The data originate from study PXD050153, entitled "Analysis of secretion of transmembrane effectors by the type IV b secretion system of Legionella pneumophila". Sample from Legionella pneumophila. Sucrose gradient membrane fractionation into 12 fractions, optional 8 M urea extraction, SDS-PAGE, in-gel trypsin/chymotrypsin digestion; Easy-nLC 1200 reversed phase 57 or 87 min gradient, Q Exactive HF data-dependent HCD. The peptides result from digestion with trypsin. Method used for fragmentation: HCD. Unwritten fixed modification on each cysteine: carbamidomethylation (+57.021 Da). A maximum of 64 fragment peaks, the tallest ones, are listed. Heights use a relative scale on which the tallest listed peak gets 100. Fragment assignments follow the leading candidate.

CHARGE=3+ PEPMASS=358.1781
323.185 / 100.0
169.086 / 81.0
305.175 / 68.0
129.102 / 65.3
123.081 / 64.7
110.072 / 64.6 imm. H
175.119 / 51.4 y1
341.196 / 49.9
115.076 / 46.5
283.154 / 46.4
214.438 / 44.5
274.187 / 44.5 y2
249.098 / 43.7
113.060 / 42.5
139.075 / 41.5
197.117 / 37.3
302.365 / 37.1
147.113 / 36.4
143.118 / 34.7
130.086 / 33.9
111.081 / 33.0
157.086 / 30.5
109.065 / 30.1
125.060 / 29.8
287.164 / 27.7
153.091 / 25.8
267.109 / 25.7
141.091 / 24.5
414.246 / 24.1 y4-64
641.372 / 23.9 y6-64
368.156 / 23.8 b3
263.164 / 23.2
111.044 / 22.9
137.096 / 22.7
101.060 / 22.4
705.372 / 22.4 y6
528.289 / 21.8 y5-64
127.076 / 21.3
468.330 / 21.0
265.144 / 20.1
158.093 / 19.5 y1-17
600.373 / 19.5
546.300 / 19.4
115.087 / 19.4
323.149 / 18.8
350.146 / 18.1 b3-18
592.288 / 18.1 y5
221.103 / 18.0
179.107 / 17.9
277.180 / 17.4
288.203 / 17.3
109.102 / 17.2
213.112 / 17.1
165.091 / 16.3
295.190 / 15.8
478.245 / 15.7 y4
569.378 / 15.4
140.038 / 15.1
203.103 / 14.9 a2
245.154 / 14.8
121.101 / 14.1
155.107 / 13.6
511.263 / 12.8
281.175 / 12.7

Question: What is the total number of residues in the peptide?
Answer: 9 residues in total.

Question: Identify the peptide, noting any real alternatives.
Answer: TEHLNGM(ox)VR, probability 0.99